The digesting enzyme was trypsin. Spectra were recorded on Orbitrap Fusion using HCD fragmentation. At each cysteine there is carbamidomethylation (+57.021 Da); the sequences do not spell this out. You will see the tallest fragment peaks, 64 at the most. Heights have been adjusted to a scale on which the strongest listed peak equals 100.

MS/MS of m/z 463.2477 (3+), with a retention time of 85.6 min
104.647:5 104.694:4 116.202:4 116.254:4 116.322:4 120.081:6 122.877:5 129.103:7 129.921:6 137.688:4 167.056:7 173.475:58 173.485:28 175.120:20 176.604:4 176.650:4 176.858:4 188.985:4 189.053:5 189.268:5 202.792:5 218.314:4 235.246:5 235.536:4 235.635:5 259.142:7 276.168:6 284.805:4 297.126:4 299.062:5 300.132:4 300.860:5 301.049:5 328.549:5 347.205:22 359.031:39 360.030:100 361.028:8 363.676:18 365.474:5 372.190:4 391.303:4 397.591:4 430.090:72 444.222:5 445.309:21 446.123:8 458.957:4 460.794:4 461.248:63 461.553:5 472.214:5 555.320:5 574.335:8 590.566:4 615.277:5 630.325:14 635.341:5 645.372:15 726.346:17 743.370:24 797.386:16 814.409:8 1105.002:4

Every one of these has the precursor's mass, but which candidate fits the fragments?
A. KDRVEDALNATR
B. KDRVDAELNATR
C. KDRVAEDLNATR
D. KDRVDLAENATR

It is A, KDRVEDALNATR.

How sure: confident
Interpreted peaks:
ion	m/z
y4	461.248
b6	743.370
y3	347.205
y1	175.120
b6-NH3²⁺	363.676
b6-NH3	726.346
b7-NH3	797.386
y6	645.372
y11²⁺	630.325
y5	574.335
b7	814.409
y2-NH3	259.142
y2	276.168
y4-NH3	444.222
b6²⁺	372.190